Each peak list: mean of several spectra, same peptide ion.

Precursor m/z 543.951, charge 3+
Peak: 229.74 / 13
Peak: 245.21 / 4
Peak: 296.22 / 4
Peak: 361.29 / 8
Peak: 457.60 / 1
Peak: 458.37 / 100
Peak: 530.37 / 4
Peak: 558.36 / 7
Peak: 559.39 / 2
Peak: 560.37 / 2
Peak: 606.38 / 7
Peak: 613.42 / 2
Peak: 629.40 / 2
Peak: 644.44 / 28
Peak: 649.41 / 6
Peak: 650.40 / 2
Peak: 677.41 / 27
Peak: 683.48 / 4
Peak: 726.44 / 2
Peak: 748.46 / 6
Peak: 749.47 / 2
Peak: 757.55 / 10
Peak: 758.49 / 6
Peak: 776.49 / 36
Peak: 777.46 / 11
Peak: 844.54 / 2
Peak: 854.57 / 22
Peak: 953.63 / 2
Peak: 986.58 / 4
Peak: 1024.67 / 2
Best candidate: AFYSHAVPLADPVSR (99%)
Modifications: none
Formula: C75H112N20O21
Matched intensity: 88%
Labelled peaks: 361.29 y3+, 458.37 y4+, 229.74 y4++, 644.44 y6+, 757.55 y7+, 854.57 y8+, 953.63 y9+, 1024.67 y10+, 606.38 b5+, 677.41 b6+, 776.49 b7+, 986.58 b9+, 245.21 y2-NH3+, 649.41 a6+, 748.46 a7+, 777.46 b7+ 13C

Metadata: The sample was prepared from Zea mays. The fragments were produced by HCD. Fragments were measured at unit resolution, so match them within 0.5 m/z.